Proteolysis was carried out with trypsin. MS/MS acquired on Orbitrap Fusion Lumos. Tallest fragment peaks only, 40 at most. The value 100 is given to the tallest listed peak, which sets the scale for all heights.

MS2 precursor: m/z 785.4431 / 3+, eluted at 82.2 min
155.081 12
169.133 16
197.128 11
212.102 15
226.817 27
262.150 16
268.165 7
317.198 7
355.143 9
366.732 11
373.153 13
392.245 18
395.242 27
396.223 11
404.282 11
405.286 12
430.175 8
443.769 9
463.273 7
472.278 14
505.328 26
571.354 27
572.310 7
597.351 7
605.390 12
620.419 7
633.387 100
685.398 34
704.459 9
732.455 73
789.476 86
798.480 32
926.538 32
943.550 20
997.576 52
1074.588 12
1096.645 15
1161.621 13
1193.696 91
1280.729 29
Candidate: [+304.2071]-SLQVGPGMSPVAQINPLVSR (confident)
Theoretical neutral mass: 2353.3112 Da
Precursor error: -1.6 ppm
Bonds covered: 15 of 19
Order not shown by the fragments: P6-G7, P16-V18, S19-R20
Marked peaks:
155.081 12 int GP
169.133 16 int PV-CO
197.128 11 int PV
212.102 15 int NP
226.817 27 ?
262.150 16 y2
268.165 7 int PVA
317.198 7 ?
355.143 9 ?
366.732 11 ?
373.153 13 int PGMS
392.245 18 b1
395.242 27 ?
396.223 11 int PVAQ
404.282 11 ?
405.286 12 ?
430.175 8 ?
443.769 9 ?
463.273 7 ?
472.278 14 ?
505.328 26 b2
571.354 27 y5
572.310 7 ?
597.351 7 y11^2+
605.390 12 a3
620.419 7 ?
633.387 100 b3
685.398 34 y6
704.459 9 a4
732.455 73 b4
789.476 86 b5
798.480 32 y7
926.538 32 y8
943.550 20 b7
997.576 52 y9
1074.588 12 b8
1096.645 15 y10
1161.621 13 b9
1193.696 91 y11
1280.729 29 y12